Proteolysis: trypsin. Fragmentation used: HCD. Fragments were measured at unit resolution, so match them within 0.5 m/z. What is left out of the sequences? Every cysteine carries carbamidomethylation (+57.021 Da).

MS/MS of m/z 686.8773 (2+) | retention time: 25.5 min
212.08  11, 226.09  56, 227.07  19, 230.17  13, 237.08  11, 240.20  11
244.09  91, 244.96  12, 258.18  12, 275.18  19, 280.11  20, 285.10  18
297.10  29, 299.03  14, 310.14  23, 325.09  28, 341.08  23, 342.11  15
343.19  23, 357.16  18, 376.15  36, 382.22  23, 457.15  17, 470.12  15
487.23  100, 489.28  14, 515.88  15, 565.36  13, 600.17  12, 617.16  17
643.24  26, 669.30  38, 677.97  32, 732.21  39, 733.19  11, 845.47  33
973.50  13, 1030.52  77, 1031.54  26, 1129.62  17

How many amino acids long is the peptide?
Number of residues: 12.

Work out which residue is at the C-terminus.
The residue is lysine (K).

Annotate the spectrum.
y2: 275.18
y3: 376.15
y4: 489.28
y6: 732.21
y7: 845.47
y8: 973.50
y8++: 487.23
y9: 1030.52
y9++: 515.88
y10: 1129.62
y10++: 565.36
b2: 244.09
b3: 343.19
y2-NH3: 258.18
b2-H2O: 226.09
b3-H2O: 325.09
b4-H2O: 382.22
prec-H2O++: 677.97
y6 iso1: 733.19
y9 iso1: 1031.54

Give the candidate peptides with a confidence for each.
ENVGQIDQITKK [very strong]

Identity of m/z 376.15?
m/z 376.15 is identified as y3, representing the last 3 residues (TKK), charge 1+.

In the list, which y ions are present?
y2, y3, y4, y6, y7, y8, y9 and y10.

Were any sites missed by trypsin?
1, C-terminal to K11.

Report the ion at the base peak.
m/z 487.23 is due to y8++, that is, the last 8 residues (QIDQITKK), charge 2+.